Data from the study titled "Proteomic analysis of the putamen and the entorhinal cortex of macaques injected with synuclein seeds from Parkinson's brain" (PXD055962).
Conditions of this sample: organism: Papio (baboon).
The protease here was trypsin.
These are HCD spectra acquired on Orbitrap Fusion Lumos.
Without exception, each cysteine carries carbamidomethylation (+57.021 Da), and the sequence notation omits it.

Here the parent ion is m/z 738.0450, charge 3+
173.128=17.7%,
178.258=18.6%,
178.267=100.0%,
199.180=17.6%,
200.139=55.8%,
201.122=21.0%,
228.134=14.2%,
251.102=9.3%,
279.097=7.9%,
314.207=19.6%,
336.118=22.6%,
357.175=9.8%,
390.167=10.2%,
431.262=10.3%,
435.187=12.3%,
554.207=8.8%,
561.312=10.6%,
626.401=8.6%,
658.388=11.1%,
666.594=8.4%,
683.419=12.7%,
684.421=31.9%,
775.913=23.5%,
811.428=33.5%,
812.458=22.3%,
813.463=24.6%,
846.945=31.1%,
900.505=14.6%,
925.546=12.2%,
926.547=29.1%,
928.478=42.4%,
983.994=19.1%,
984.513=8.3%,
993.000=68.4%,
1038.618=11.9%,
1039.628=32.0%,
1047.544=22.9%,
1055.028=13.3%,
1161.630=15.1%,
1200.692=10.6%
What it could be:
1) NIEYAASVLEAVYIDETRR (0.90)
Modifications: none; Theoretical neutral mass: 2211.1172 Da; Protein match: Phosphodiesterase (PDE1A, A0A8I5N413); Location: 39-57
Peak labels:
m/z 200.14: a_2
m/z 228.13: b_2
m/z 357.18: b_3
m/z 561.31: y_4
m/z 775.91: y_13²⁺
m/z 811.43: y_14²⁺
m/z 846.95: y_15²⁺
m/z 928.48: y_16²⁺
m/z 983.99: y_17-H2O²⁺
m/z 993.00: y_17²⁺
Probable second peptide in the scan: DYGVLLEGPGLALR, 2+, precursor 736.91. Ions: b_2 279.10, b_3 336.12, b_4 435.19, y_6 626.40, y_7 683.42, y_8 812.46, y_9 925.55